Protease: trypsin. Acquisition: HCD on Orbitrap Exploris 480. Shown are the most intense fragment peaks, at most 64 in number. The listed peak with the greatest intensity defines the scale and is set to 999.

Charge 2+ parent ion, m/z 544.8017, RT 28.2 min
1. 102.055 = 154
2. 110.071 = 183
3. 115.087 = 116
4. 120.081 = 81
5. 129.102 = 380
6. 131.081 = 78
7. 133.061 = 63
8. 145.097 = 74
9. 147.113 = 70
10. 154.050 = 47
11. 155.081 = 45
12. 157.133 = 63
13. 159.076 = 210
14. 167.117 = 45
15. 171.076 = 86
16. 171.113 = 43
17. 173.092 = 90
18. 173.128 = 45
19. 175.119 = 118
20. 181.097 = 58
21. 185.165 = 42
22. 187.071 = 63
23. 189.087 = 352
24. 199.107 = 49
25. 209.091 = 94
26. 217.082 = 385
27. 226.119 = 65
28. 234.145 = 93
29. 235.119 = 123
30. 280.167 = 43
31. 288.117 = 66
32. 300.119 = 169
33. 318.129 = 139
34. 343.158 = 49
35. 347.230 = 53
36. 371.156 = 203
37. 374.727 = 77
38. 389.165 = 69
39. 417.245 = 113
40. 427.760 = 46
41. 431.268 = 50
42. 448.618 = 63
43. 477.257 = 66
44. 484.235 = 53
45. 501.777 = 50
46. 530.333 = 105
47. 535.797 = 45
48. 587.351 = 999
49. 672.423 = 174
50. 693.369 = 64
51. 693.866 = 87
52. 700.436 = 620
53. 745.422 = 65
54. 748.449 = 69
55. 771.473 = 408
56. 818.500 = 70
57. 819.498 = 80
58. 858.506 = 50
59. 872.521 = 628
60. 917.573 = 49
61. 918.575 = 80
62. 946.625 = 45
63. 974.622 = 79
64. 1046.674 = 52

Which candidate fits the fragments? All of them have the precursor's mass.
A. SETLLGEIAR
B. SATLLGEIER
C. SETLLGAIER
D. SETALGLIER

The peptide is SETALGLIER (D). Count the b and y ions that match: 5 for A, 3 for B, 6 for C and 10 for D.

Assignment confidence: 99%
Peaks accounted for: y5 (587.351), y8 (872.521), y6 (700.436), y7 (771.473), b2 (217.082), a2 (189.087), b4-H2O (371.156), b3-H2O (300.119), Imm-E (102.055), b3 (318.129), y1 (175.119), y3 (417.245), y4 (530.333), internal-TA (173.092), internal-TA-CO (145.097), b4 (389.165), b5-H2O (484.235), y8-H2O(2+) (427.760), precursor-H2O(2+) (535.797), internal-TA-H2O (155.081), internal-LG (171.113)
Probably mixed in: TGEPTVKVSGLTILSK/3 at m/z 543.99, with y1 (147.113), b2 (159.076), y2 (234.145), b3 (288.117), y3 (347.230), y8 (818.500), y9 (917.573)